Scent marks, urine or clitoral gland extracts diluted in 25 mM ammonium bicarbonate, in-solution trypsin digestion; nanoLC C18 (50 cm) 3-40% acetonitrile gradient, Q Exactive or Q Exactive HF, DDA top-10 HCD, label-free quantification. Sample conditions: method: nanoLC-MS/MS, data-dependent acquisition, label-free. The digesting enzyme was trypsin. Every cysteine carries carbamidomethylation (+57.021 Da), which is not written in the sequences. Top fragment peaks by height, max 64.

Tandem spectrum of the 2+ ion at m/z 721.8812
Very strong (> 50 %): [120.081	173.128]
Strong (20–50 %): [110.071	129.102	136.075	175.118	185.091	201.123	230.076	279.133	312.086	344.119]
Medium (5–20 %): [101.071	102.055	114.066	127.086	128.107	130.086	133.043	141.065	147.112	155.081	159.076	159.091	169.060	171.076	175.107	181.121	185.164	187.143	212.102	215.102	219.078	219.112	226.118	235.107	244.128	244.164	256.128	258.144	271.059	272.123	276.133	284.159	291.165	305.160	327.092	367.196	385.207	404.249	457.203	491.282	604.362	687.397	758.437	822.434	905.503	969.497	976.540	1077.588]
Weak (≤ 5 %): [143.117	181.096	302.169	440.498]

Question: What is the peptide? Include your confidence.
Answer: SITTAFAM[+15.9949]LSLGSK (near certain)

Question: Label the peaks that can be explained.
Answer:
ion	m/z
F immonium	120.081
y1-H2O	129.102
y1-NH3	130.086
y1	147.112
a2	173.128
b2	201.123
int SLG	258.144
b3-H2O	284.159
y3	291.165
b3	302.169
y7-H2O(2+)	367.196
b4-H2O	385.207
y4	404.249
y5	491.282
y6	604.362
y7-CH4SO	687.397
y8-CH4SO	758.437
y8	822.434
y9-CH4SO	905.503
y9	969.497
y10-CH4SO	976.540
y11-CH4SO	1077.588

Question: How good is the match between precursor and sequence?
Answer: The calculated m/z is 721.8816, so the error is -0.6 ppm.

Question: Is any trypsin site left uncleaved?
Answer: No.

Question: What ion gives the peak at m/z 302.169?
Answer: The identity of the m/z 302.169 peak is b3: the first 3 residues (SIT), charge 1+.

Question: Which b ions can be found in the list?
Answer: b2 and b3.